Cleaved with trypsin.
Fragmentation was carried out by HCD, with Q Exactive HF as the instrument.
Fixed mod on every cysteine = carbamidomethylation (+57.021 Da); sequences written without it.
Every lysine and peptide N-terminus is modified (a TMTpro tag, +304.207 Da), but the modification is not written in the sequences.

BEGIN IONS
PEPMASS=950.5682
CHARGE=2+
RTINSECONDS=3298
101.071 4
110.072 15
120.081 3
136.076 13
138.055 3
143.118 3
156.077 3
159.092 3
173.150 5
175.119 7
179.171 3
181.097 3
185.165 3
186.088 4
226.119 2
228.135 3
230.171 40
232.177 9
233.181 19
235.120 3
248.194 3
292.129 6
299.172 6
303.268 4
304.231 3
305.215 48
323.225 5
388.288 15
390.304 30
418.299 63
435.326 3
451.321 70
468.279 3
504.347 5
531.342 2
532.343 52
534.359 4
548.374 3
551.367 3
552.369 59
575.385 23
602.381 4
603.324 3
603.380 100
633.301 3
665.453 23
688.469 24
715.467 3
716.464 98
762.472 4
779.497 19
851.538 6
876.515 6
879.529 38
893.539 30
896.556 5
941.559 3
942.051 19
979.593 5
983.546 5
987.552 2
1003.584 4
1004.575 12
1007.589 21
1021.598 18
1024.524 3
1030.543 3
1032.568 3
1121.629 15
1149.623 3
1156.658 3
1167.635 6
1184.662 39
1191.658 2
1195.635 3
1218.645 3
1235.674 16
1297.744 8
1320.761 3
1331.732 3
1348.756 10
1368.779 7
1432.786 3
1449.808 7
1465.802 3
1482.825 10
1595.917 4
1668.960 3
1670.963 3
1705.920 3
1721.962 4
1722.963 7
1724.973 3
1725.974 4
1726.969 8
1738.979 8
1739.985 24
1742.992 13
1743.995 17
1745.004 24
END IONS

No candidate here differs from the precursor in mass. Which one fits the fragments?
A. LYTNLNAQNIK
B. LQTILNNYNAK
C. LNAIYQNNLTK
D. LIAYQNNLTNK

The peptide is LNAIYQNNLTK (C). b and y ions that find a matching peak: 4 for A, 4 for B, 20 for C and 8 for D.

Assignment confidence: highly likely, 90%
Peak annotations: 603.38 b3, 716.46 b4, 451.32 y1, 418.30 b1, 552.37 y2, 532.34 b2, 305.22 cleaved tag, 1184.66 y7, 879.53 b5, 390.30 a1, 893.54 y5, 688.47 a4, 575.39 a3, 665.45 y3, 1007.59 b6, 942.05 prec-NH3 2+, 779.50 y4, 1021.60 y6, 1235.67 b8, 1121.63 b7, 136.08 Y immonium, 1004.58 y6-NH3, 1348.76 b9, 1482.83 y10, 1297.74 y8, 1449.81 b10, 1368.78 y9, 299.17 internal-NAI, 1167.64 y7-NH3, 292.13 internal-YQ, 876.52 y5-NH3, 851.54 a5, 979.59 a6, 504.35 a2, 1003.58 y6-H2O, 186.09 internal-NA, 762.47 y4-NH3, 534.36 y2-H2O, 101.07 Q immonium, 1432.79 b10-NH3, 941.56 prec-H2O 2+, 1331.73 b9-NH3, 1218.65 b8-NH3, 228.14 internal-NL, 1320.76 a9, 1465.80 y10-NH3